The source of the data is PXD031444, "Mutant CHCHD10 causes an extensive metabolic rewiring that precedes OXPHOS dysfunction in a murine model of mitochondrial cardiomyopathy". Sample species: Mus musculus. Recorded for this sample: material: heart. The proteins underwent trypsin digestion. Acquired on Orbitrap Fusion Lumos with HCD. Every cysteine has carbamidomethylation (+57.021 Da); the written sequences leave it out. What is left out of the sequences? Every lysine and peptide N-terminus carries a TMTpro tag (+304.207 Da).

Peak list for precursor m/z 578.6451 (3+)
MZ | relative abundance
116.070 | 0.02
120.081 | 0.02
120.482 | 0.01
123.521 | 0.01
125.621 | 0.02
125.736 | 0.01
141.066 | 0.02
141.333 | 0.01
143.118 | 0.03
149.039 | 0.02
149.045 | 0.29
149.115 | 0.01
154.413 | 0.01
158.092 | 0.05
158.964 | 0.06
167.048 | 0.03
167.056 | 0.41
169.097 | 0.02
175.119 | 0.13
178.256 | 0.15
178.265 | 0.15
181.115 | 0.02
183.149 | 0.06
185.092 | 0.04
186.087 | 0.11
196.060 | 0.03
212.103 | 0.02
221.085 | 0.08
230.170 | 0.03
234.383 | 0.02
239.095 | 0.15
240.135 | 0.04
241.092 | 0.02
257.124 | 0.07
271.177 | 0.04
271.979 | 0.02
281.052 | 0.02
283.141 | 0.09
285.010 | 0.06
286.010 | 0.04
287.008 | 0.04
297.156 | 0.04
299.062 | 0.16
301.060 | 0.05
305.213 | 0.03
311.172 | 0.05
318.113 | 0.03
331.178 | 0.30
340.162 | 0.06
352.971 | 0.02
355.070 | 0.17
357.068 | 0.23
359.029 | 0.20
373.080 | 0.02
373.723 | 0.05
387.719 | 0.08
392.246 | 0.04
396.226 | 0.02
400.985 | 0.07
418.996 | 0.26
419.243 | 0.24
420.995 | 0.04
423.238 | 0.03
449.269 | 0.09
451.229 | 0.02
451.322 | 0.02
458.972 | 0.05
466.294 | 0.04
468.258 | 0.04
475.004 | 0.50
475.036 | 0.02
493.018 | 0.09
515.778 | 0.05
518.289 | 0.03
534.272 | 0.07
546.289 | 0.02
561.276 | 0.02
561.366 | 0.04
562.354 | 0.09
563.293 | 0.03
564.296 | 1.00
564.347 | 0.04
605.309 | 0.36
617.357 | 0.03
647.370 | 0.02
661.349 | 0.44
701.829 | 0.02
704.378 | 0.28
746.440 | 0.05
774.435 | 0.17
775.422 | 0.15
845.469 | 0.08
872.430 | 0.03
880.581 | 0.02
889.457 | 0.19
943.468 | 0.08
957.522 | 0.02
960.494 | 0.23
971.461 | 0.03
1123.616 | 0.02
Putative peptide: SGDPIANAVADMLR
Confidence: near certain, 99%
PTMs: only the fixed ones; Calculated mass: 1732.9103 Da; Error: +1.8 ppm; Bonds covered: 12 of 13; From protein: Tropomodulin-4 (Tmod4, Q9JLH8); Organism: Mus musculus; Neutral mass: 1732.913 Da; Order not fixed by the main ion series: M12-L13
Fragment matches:
m/z 564.296: b3
m/z 661.349: b4
m/z 605.309: y5
m/z 704.378: y6
m/z 419.243: y3
m/z 960.494: y9
m/z 889.457: y8
m/z 774.435: b5
m/z 775.422: y7
m/z 175.119: y1
m/z 186.087: int(AN)
m/z 449.269: b2
m/z 943.468: y9-NH3
m/z 845.469: b6
m/z 257.124: int(ANA)
m/z 534.272: y4
m/z 158.092: y1-NH3
m/z 746.440: a5
m/z 392.246: b1
m/z 271.177: y2-NH3
m/z 872.430: y8-NH3
m/z 318.113: int(ADM)
m/z 305.213: cleaved tag
m/z 546.289: b3-H2O
m/z 396.226: int(PIAN)